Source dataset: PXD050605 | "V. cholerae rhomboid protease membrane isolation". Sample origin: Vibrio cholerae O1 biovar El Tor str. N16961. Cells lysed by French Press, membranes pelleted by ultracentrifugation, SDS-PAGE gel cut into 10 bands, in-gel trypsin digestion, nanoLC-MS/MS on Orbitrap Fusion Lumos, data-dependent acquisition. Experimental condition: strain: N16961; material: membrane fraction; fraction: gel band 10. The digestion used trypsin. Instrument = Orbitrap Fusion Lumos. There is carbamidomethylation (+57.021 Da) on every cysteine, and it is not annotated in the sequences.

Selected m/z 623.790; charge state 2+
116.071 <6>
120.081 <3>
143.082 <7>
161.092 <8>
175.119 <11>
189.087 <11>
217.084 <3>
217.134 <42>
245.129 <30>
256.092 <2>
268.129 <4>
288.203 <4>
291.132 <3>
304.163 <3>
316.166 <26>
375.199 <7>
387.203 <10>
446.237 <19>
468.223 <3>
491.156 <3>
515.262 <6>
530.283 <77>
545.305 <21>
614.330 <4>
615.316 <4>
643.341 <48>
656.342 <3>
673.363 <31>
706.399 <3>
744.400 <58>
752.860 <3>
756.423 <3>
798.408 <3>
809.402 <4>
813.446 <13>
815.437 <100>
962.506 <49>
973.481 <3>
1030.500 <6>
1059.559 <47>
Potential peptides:
  DTGCGIPEEIR (uncertain, 50%)
  DTGCGIPEELR (uncertain, 50%)
Neutral mass: 1245.565 Da
Annotated peaks (best match): {"175.119": "y1", "288.203": "y2", "643.341": "y5", "756.423": "y6", "813.446": "y7", "973.481": "y8", "1030.500": "y9", "217.084": "b2", "491.156": "b5", "256.092": "b3-H2O", "189.087": "a2"}
Probably mixed in: STPFAAQVAAER, charge 2, m/z 624.32; its peaks: y2 304.163, y3 375.199, y4 446.237, y5 545.305, y6 673.363, y7 744.400, y8 815.437, y9 962.506, y10 1059.559